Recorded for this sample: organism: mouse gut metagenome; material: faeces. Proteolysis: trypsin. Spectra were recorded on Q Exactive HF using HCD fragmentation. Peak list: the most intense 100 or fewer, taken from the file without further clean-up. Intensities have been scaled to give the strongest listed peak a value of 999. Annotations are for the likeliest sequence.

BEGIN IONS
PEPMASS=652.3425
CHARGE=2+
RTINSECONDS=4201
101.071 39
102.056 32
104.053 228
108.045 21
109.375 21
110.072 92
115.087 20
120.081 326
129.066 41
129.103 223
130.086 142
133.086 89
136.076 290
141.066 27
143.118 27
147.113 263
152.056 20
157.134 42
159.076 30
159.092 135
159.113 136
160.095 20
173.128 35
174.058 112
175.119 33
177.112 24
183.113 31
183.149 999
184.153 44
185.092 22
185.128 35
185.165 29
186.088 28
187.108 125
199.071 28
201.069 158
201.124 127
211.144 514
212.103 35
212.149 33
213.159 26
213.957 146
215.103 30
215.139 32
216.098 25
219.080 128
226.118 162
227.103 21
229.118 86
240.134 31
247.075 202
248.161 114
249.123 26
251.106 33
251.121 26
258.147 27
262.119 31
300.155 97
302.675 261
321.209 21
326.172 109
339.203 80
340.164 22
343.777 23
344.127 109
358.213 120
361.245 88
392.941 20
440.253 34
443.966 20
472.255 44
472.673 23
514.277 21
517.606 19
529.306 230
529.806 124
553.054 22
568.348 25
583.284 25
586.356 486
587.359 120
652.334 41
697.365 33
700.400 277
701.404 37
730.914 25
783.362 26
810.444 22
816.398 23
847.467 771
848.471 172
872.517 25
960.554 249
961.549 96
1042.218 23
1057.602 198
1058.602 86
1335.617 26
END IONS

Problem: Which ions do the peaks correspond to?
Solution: 147.113 y_1; 248.161 y_2; 361.245 y_3; 586.356 y_5; 700.400 y_6; 847.467 y_7; 960.554 y_8; 1057.602 y_9; 529.306 y_9++; 247.075 b_2; 344.127 b_3; 129.103 y_1-H2O; 130.086 y_1-NH3; 568.348 y_5-H2O; 219.080 a_2; 183.149 int. PL-CO; 211.144 int. PL; 212.103 int. NP; 215.139 int. LT; 226.118 int. PQ; 262.119 int. FN; 326.172 int. DPL; 339.203 int. PQL; 340.164 int. NPQ; 358.213 int. PLF; 440.253 int. PQLT; 472.255 int. PLFN; 697.365 int. PLFNPQ; 101.071 Q immonium; 104.053 M immonium; 120.081 F immonium; 184.153 int. PL-CO M+1; 212.149 int. PL M+1; 529.806 y_9++ M+1; 587.359 y_5 M+1; 701.404 y_6 M+1; 848.471 y_7 M+1; 961.549 y_8 M+1; 1058.602 y_9 M+1

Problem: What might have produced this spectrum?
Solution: MDPLFNPQLTK
Probability: 0.99
Alternatives: none

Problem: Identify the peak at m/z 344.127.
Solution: The signal at m/z 344.127 corresponds to b_3, namely the first 3 residues (MDP), charge 1+.

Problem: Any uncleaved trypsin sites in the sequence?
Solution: Missed cleavages: none.

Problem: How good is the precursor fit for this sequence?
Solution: That is an error of +4.8 ppm, since the calculated m/z is 652.3394.

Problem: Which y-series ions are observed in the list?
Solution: y1, y2, y3, y5, y6, y7, y8 and y9.